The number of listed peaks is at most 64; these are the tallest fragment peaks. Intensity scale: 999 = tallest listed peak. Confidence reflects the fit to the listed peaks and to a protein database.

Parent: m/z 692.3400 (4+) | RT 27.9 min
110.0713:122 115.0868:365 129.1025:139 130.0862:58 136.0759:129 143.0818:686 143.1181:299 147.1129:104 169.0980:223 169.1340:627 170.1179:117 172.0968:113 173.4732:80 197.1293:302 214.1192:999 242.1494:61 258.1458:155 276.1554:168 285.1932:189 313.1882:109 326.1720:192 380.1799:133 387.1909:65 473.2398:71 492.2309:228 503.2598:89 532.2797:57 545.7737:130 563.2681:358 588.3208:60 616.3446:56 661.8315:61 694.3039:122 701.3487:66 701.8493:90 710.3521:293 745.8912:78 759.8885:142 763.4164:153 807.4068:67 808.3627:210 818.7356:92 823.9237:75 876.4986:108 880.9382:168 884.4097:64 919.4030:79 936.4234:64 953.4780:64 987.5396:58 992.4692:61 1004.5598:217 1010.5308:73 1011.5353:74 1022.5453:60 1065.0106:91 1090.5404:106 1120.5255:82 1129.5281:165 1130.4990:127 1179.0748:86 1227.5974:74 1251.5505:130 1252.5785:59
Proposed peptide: AAAVPVEFK[hydroxyisobutyryl]EHHLSEVQNMASEEK, highly likely
Mods: hydroxyisobutyrylation on K9
Precursor error: -0.8 ppm
Share of listed intensity explained: 63%
Bond coverage: 16 of 23
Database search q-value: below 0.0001
Protein: Isocitrate dehydrogenase [NAD] subunit, mitochondrial (Idh3b, Q91VA7)
Order not shown by the fragments: F8-K9, E10-H12, S14-V16, S21-E22
Annotated peaks:
immonium H 110.0713
a2+ 115.0868
y1-H2O+ 129.1025
y1-NH3+ 130.0862
b2+ 143.0818
y1+ 147.1129
int. VP-CO 169.1340
int. VP 197.1293
b3+ 214.1192
int. AAV 242.1494
y2-H2O+ 258.1458
y2+ 276.1554
a4+ 285.1932
b4+ 313.1882
int. PVE 326.1720
y3-H2O+ 387.1909
int. PVEF 473.2398
y4+ 492.2309
y5+ 563.2681
y6+ 694.3039
b12++ 701.8493
y7+ 808.3627
y20+++ 818.7356
y15++ 884.4097
y8+ 936.4234
y17++ 1065.0106
y18-H2O++ 1120.5255
y18++ 1129.5281
y19++ 1179.0748
y20++ 1227.5974
y11+ 1251.5505

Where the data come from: Sample origin: Mus musculus. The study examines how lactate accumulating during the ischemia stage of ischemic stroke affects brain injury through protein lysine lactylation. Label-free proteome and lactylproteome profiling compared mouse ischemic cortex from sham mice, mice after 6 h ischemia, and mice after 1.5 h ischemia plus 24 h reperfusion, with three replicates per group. The sample was digested using trypsin. Instrument: Q Exactive Plus (fragmentation by HCD).